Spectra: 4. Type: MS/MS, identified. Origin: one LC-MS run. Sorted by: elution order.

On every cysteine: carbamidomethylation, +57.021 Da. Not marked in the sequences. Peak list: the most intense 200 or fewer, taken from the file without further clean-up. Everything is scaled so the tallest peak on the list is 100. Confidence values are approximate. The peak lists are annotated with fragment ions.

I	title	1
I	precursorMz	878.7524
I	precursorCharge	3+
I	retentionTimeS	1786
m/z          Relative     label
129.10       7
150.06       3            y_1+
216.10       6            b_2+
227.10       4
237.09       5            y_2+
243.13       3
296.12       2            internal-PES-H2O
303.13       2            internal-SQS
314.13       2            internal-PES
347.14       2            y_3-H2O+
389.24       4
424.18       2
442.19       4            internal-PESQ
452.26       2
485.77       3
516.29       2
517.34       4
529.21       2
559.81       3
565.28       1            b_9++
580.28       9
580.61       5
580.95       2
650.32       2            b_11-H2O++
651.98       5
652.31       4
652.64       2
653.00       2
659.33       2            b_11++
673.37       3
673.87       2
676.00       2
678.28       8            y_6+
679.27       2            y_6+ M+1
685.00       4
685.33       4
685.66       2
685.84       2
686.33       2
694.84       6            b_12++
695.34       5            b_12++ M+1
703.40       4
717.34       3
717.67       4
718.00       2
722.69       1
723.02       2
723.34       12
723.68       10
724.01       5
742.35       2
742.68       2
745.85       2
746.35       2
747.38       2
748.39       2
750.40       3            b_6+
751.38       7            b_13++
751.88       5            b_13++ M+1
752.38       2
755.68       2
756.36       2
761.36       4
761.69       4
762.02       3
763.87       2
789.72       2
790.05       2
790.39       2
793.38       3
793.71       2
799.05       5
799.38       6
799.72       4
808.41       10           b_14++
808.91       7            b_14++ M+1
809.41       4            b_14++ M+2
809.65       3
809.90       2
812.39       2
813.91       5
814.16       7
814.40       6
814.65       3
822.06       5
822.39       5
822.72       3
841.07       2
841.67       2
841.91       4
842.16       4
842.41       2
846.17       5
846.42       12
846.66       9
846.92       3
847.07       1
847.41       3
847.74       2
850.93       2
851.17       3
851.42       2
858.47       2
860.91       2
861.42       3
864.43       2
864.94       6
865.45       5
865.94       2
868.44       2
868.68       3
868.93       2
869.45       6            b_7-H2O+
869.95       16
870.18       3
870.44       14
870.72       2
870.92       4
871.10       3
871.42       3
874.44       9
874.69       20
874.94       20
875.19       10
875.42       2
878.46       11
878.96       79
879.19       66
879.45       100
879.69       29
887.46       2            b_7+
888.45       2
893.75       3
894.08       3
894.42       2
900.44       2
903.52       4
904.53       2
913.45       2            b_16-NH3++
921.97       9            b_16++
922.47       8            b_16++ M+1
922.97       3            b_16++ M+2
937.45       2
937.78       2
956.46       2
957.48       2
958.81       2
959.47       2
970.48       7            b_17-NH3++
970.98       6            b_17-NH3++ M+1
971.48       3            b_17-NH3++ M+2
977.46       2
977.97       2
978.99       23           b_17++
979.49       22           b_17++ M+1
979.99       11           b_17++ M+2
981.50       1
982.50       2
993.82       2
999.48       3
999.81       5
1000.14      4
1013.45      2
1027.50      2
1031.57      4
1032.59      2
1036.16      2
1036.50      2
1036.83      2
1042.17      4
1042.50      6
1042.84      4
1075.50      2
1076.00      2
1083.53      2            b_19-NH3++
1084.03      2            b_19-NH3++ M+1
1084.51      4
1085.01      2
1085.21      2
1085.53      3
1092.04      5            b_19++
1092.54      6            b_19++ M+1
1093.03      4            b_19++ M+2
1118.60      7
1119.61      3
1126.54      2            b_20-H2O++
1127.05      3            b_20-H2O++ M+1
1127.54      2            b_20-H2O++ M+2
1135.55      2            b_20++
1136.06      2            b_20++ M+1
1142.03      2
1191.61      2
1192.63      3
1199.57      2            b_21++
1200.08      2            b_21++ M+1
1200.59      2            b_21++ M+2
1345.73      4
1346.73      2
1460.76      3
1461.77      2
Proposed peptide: SQIQRHHNQSTAINLNNPESQSM, 0.99
Error: -0.4 ppm

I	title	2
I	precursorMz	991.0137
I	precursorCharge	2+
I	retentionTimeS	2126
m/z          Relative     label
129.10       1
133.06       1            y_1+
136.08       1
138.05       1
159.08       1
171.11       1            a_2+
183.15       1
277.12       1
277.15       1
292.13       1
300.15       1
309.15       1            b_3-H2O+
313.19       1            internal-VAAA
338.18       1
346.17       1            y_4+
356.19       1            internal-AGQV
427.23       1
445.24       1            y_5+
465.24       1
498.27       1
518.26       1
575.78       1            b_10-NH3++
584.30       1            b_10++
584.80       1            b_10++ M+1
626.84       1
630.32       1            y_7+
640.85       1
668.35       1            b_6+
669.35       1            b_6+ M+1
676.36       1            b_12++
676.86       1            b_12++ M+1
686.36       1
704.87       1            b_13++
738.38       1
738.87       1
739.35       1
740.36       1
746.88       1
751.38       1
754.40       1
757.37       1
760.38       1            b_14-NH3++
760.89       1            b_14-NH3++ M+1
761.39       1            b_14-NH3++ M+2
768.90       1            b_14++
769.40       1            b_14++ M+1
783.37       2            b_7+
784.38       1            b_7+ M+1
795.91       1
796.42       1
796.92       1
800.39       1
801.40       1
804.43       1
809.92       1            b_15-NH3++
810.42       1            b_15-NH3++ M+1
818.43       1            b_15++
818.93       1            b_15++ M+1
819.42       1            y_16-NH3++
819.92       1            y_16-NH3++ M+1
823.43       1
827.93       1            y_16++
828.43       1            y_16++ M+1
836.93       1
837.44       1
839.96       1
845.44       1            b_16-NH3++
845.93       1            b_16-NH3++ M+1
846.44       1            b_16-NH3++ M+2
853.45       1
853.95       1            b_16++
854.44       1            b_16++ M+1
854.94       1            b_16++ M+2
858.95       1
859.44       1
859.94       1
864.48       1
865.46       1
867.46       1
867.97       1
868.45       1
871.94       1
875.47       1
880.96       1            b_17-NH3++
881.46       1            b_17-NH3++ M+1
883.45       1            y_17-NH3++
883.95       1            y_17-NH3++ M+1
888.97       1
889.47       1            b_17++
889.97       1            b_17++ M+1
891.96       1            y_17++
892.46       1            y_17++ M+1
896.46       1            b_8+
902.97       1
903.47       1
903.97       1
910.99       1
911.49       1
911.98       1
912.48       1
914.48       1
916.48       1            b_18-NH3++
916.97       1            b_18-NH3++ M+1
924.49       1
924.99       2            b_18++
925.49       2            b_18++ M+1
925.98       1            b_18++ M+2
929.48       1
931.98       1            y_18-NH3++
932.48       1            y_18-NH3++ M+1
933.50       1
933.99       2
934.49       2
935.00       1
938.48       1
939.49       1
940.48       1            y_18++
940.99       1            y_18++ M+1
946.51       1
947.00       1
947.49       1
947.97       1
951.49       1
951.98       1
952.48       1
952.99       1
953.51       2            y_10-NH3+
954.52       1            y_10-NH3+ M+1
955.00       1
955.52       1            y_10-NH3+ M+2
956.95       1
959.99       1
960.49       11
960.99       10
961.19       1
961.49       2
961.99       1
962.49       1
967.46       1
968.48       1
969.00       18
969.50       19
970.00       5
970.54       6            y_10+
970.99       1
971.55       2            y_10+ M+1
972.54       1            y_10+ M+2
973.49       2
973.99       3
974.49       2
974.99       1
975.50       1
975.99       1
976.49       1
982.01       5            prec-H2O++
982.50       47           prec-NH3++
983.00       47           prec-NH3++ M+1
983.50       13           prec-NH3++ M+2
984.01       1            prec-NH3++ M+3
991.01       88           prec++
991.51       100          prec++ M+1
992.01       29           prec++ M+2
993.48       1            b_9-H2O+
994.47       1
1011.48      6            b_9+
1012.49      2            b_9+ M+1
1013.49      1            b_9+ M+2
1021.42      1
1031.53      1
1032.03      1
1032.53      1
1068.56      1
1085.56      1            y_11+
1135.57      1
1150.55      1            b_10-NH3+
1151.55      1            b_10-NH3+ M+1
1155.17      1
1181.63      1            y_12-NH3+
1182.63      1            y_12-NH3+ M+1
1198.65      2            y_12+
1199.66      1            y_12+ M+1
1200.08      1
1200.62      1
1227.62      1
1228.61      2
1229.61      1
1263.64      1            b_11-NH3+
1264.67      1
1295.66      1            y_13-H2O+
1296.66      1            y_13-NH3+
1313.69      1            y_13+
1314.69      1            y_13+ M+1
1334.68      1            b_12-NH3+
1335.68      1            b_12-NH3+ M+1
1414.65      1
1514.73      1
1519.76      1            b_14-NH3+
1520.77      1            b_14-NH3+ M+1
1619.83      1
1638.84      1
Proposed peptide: TPQGQRDLDRIAGQVAAAN, 0.90
Error: -0.4 ppm

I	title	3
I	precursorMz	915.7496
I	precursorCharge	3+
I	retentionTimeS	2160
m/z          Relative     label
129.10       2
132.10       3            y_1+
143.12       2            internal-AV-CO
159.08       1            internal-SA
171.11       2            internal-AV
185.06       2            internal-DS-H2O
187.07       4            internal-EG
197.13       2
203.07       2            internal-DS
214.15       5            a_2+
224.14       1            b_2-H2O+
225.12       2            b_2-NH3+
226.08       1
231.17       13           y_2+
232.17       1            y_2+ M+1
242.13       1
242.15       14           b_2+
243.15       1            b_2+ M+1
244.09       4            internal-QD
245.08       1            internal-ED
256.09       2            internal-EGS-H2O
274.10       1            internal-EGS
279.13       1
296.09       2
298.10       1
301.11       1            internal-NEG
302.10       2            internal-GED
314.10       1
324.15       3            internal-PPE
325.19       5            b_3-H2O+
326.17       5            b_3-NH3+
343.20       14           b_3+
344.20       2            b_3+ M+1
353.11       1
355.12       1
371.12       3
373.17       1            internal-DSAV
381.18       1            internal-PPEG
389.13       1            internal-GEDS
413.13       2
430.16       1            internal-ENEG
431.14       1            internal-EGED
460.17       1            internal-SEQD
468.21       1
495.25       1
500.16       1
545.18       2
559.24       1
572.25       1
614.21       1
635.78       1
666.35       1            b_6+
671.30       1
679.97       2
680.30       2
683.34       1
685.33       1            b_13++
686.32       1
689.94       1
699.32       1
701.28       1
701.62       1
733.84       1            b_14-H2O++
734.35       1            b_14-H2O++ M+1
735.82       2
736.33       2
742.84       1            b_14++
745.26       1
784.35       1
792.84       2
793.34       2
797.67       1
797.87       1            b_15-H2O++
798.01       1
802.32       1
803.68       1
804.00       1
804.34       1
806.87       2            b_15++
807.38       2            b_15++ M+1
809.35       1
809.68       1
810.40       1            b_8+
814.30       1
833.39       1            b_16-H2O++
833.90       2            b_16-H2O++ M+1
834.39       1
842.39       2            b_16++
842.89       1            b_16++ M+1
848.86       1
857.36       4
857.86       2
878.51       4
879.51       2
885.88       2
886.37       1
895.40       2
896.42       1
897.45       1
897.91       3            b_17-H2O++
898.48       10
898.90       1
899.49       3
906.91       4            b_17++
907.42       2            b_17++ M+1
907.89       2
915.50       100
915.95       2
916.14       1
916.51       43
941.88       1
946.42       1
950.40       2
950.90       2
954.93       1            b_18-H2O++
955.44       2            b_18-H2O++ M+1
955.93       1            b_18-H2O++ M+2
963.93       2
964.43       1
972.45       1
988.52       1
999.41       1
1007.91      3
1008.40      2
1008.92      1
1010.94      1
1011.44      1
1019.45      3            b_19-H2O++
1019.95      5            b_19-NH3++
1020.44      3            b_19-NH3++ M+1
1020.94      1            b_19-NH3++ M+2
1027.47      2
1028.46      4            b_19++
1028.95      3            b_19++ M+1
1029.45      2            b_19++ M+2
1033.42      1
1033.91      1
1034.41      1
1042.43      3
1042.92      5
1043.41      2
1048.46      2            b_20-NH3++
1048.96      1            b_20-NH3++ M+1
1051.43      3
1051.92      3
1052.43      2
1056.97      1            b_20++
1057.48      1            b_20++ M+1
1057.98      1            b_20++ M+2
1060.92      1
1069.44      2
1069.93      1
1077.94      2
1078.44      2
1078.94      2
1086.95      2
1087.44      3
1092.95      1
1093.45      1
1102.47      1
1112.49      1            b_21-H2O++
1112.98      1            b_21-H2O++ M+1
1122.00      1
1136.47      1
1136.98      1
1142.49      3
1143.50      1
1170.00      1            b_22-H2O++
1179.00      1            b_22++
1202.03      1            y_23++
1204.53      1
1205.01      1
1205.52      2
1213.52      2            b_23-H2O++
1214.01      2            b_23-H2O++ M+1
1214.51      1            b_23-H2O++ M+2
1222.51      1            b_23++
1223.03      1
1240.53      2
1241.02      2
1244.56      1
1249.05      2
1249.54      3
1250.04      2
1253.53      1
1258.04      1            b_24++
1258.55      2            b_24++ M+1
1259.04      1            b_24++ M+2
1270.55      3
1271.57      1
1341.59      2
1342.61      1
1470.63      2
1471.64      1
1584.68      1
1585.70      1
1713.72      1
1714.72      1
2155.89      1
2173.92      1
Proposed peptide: QLTPPEGSSKSEQDQAENEGEDSAVL, 0.99
Error: +0.3 ppm

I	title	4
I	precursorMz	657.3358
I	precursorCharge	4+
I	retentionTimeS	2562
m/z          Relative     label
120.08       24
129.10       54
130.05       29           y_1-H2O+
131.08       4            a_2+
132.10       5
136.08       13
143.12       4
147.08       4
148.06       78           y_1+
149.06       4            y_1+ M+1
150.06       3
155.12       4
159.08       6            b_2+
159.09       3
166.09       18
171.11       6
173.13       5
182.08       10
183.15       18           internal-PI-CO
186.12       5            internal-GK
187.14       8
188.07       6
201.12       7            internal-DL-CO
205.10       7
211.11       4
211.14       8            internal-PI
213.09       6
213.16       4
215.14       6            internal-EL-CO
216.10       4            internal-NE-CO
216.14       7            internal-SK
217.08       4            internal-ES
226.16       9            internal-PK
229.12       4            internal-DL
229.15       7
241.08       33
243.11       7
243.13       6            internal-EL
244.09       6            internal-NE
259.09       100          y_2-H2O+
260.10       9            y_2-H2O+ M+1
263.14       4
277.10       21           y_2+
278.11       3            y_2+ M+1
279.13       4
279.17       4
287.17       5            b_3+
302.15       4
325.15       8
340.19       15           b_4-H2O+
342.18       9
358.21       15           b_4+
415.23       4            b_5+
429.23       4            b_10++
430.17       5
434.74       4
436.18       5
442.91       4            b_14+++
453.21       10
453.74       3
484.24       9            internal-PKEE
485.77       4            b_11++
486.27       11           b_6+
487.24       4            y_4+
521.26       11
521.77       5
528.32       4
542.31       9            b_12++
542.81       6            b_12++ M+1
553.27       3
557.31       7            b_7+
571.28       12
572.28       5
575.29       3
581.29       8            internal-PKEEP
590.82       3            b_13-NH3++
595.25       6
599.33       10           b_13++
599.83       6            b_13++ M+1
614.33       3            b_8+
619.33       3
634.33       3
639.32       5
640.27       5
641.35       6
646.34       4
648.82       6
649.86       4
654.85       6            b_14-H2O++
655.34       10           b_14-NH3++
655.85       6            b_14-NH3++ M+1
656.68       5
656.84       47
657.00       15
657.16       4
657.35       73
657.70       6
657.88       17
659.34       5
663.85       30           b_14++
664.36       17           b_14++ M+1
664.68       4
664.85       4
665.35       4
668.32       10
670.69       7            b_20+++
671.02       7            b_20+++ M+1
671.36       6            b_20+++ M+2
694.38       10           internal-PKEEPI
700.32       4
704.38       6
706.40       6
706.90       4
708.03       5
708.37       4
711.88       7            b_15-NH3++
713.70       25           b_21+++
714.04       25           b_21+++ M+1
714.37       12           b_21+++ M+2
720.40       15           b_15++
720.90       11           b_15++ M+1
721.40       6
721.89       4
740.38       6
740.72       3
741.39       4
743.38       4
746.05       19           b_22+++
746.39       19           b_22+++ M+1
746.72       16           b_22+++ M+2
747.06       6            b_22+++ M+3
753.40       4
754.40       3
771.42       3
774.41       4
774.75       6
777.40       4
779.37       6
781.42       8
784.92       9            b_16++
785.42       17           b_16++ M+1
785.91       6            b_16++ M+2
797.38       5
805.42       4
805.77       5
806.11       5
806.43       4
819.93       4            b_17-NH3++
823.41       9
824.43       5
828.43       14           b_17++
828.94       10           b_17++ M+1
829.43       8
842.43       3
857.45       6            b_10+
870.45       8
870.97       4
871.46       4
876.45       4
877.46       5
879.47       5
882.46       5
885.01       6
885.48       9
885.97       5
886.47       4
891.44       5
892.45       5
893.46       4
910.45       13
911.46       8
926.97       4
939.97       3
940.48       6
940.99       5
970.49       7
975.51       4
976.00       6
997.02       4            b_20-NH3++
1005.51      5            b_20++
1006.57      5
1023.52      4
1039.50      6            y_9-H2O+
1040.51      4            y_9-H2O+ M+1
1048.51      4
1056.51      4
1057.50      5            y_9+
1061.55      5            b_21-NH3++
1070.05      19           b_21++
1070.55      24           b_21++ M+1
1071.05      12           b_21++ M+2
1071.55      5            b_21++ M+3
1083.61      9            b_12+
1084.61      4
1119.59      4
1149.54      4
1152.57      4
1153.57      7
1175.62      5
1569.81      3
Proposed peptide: ASKAGAAGKDLLNELESPKEEPIEE picked at isotope +1, 0.99

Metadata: The sample was sourced from Homo sapiens. The study asks whether arginines in the RG-rich regions of the human RNA-binding protein PRRC2B are methylated. HA-tagged PRRC2B was immunoprecipitated from transfected HEK 293T cells, digested with chymotrypsin and analysed by LC-MS/MS to map methylated arginines. Recorded for this sample: strain: HEK 293T; extract: chymotrypsin digest. The proteins underwent chymotrypsin digestion. MS2 spectra: HCD, acquired on Q Exactive.